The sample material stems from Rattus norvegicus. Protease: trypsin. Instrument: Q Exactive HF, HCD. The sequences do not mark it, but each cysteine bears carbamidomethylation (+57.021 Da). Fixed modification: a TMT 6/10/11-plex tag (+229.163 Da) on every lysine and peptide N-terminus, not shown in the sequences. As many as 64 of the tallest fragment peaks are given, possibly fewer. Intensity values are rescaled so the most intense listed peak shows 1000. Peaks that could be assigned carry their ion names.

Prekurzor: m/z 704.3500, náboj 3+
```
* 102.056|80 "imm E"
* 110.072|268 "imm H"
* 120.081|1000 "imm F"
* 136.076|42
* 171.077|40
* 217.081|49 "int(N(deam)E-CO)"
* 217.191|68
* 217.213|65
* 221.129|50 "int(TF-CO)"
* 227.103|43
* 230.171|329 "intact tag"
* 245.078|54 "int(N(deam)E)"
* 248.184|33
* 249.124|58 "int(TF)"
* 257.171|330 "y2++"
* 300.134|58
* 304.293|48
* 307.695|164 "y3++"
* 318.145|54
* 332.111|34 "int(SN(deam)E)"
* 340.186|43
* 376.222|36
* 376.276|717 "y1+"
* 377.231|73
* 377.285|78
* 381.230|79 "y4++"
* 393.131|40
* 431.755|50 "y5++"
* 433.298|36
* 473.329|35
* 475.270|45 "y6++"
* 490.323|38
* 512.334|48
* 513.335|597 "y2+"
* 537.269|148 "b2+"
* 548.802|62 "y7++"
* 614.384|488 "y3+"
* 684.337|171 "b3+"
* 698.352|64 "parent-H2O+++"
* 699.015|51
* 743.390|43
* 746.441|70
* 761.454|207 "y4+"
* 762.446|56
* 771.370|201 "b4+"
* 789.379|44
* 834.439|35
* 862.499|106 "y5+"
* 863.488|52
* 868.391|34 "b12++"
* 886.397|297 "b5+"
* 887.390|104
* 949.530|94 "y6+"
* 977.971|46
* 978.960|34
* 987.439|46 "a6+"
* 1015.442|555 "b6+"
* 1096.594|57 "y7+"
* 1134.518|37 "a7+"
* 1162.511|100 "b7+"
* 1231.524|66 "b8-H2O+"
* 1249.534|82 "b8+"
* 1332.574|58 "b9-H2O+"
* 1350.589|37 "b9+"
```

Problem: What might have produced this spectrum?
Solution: FCFSN(deam)EFSTFTHK - 99%

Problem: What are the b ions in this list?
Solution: b2, b3, b4, b5, b6, b7, b8, b9 and b12.

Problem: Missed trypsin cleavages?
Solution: Count: 0.

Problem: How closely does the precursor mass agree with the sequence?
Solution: Theoretical m/z 704.3485; mass error +2.2 ppm.